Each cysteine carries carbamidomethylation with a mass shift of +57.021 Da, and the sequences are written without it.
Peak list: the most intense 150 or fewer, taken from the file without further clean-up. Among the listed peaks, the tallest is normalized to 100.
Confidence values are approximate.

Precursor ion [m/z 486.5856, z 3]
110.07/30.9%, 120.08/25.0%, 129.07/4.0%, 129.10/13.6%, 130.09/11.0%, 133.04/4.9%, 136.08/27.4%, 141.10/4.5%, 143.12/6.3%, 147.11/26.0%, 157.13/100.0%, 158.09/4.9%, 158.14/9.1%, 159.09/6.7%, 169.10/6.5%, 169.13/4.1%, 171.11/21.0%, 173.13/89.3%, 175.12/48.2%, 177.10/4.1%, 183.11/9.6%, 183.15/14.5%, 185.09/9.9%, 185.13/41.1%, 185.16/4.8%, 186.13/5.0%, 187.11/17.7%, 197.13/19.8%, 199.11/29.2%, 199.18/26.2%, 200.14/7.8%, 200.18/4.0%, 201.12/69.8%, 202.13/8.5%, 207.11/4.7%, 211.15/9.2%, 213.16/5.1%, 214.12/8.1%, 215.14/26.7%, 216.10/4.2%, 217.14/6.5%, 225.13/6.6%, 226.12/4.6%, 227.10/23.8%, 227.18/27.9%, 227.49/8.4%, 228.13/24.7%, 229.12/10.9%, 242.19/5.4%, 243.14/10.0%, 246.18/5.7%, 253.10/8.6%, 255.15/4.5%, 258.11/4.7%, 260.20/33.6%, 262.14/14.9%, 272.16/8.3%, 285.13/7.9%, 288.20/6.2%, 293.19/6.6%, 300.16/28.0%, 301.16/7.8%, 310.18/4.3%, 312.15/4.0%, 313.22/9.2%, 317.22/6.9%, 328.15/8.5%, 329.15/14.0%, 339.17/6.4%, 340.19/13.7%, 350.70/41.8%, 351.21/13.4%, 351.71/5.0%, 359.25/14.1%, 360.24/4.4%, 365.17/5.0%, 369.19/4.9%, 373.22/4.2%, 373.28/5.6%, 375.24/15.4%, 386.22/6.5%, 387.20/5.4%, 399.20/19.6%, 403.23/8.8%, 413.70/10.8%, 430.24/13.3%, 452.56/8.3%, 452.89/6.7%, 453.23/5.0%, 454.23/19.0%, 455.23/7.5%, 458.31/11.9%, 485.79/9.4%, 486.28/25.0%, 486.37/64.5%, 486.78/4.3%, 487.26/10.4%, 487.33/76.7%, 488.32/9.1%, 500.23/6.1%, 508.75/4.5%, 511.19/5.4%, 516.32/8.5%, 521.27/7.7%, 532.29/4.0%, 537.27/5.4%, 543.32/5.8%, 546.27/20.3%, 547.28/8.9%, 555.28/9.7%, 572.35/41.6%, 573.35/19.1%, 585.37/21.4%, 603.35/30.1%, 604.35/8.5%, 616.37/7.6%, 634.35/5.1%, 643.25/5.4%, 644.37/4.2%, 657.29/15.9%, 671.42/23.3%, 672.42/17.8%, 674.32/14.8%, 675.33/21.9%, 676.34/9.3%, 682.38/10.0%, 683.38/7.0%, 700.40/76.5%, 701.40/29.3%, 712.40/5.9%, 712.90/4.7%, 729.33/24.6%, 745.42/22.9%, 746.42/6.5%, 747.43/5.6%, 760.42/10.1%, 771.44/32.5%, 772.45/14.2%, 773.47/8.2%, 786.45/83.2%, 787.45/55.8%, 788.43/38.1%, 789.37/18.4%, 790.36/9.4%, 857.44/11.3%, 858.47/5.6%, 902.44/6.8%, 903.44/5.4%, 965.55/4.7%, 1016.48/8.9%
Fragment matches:
ion	m/z
y1	175.12
a2	215.14
y5	585.37
y3	375.24
y6-NH3	682.38
b2	243.14
y4	488.32
y5++	293.19
b2-H2O	225.13
b4	500.23
y1-NH3	158.09
Imm-C(cam)	133.04
Best match: ELEQVCNPIISR
Estimated confidence: high
Modified residues: only the fixed ones
Formula: C61H104N18O21S
Theoretical neutral mass: 1456.7344 Da
Measured neutral mass: 1456.735 Da
Further peaks fit a co-eluting peptide: ALDVNVALR, charge 2, m/z 485.79; its peaks: b2 185.13, y2 288.20, b3 300.16, y4 458.31, y5 572.35, y6 671.42, b7 683.38, y7 786.45

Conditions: Organism(s): Bos taurus. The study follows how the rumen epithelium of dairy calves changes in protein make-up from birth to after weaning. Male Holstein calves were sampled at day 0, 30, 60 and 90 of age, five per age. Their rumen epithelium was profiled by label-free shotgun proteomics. Recorded for this sample: strain: Holstein; material: rumen epithelium. The digest was prepared with trypsin. Spectra from Q Exactive HF, fragmentation method HCD.